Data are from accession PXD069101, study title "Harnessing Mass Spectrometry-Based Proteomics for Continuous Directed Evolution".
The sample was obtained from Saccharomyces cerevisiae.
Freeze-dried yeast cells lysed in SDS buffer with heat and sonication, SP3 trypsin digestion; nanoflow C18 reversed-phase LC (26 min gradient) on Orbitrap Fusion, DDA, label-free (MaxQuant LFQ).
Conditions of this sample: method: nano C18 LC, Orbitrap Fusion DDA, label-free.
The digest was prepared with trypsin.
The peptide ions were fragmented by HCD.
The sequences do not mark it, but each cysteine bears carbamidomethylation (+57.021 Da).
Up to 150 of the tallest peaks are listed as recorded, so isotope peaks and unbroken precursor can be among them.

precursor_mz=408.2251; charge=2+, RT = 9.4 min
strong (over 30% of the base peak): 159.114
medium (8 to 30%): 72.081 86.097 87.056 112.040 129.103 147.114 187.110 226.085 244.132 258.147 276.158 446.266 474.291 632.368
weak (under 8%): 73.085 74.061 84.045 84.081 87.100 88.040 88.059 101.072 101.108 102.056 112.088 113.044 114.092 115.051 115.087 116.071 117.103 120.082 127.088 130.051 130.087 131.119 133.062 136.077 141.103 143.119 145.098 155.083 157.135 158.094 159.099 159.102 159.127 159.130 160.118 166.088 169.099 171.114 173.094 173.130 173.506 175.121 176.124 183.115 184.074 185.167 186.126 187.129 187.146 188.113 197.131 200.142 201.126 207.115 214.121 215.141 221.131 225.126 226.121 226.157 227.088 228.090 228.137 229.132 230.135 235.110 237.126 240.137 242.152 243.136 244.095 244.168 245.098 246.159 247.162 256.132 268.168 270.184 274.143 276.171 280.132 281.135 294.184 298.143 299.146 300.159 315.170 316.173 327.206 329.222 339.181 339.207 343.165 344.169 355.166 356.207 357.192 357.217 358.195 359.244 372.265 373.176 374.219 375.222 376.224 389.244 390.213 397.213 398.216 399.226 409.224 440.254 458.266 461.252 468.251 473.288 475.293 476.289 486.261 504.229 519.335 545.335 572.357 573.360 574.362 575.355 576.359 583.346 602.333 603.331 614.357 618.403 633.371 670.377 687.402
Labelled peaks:
* 175.121 = y1
* 246.159 = y2
* 374.219 = y3
* 473.288 = y4
* 572.357 = y5
* 130.051 = b1
* 244.095 = b2
* 343.165 = b3
* 158.094 = y1-NH3
* 229.132 = y2-NH3
* 356.207 = y3-H2O
* 357.192 = y3-NH3
* 226.085 = b2-H2O
* 102.056 = a1
* 315.170 = a3
* 72.081 = imm(V)
* 84.045 = imm(Q-NH3)
* 87.056 = imm(N)
* 101.072 = imm(Q)
* 112.088 = imm(R-NH3)
* 73.085 = imm(V) isotope
* 88.059 = imm(N) isotope
* 176.124 = y1 isotope
* 227.088 = b2-H2O isotope
* 228.090 = b2-H2O 2nd isotope
* 245.098 = b2 isotope
* 247.162 = y2 isotope
Likeliest peptide: [Acetyl]-SNVVQAR
Reliability: probable
Calculated monoisotopic mass: 814.4297 Da; Precursor error: +7.3 ppm; Explained intensity: 18%; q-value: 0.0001; Protein match: Small ribosomal subunit protein uS11A (RPS14A, P06367)